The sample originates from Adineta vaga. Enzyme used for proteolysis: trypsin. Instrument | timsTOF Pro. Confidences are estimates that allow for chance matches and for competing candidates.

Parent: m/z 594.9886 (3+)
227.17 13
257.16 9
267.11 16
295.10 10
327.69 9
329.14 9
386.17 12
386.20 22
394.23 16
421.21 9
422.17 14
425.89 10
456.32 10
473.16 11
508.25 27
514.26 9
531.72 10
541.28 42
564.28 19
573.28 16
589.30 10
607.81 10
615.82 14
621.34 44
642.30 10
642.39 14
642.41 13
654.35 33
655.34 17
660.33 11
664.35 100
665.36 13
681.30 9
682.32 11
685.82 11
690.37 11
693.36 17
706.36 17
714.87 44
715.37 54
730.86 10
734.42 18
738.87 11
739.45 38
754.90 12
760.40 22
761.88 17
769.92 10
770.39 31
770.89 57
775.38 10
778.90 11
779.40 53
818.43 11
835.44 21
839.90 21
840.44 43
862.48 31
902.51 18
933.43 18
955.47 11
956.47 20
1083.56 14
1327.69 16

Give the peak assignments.
541.28 [y4], 654.35 [y5], 840.44 [y6], 955.47 [y7], 1083.56 [y8], 615.82 [y9++], 1327.69 [y10], 664.35 [y10++], 714.87 [y11++], 778.90 [y12++], 835.44 [y13++], 690.37 [b11++], 754.90 [b12++], 257.16 [y2-H2O], 386.20 [y3-H2O], 655.34 [y10-H2O++], 706.36 [y11-NH3++], 770.39 [y12-NH3++], 508.25 [int. LHEQ], 715.37 [y11++ isotope]

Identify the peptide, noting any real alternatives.
LLQTPFKDWLHEQK
Match confidence: 99%

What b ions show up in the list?
b11 and b12.

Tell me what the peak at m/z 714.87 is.
m/z 714.87, ion y11++, the last 11 residues (TPFKDWLHEQK), charge 2+.